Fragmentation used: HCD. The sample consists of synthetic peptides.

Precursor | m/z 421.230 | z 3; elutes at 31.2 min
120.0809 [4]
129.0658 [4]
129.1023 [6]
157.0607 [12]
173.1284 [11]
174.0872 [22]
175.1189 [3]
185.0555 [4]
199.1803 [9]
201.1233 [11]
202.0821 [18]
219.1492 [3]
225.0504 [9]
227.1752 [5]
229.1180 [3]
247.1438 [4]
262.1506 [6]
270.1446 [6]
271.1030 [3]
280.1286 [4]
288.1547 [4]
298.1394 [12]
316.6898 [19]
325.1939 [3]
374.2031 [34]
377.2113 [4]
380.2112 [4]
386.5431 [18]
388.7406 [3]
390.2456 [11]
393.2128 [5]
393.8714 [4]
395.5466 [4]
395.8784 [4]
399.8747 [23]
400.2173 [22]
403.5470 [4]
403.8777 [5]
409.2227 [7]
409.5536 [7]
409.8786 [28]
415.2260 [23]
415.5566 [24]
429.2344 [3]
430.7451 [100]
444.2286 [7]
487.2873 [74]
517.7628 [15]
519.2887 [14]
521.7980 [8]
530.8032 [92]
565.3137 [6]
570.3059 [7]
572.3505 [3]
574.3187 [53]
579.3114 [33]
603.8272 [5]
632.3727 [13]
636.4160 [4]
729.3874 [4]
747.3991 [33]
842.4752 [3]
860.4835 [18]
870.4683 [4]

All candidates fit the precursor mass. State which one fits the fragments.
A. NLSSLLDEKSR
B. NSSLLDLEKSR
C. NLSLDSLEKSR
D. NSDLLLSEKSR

Candidate B. How many b and y ions does each candidate match? 9 for A, 14 for B, 7 for C and 7 for D.

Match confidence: confident, 99%
Ions assigned: 175.1189 y1 +R, 262.1506 y2 +S, 390.2456 y3 +K, 519.2887 y4 +E, 632.3727 y5 +L, 316.6898 y5 2+, 747.3991 y6 +D, 374.2031 y6 2+, 860.4835 y7 +L, 430.7451 y7 2+, 487.2873 y8 2+ +L, 325.1939 y8 3+, 530.8032 y9 2+ +S, 574.3187 y10 2+ +S, 202.0821 b2 +NS, 729.3874 y6-H2O, 842.4752 y7-H2O, 521.7980 y9-H2O 2+, 565.3137 y10-H2O 2+, 185.0555 b2-NH3, 271.1030 b3-H2O, 174.0872 a2, 415.2260 precursor-H2O 3+, 415.5566 precursor-NH3 3+, 173.1284 internal-SL-CO, 199.1803 internal-LL-CO, 201.1233 internal-SL, 227.1752 internal-LL, 229.1180 internal-LD, 270.1446 internal-SSL-H2O, 288.1547 internal-SSL, 429.2344 internal-SLLD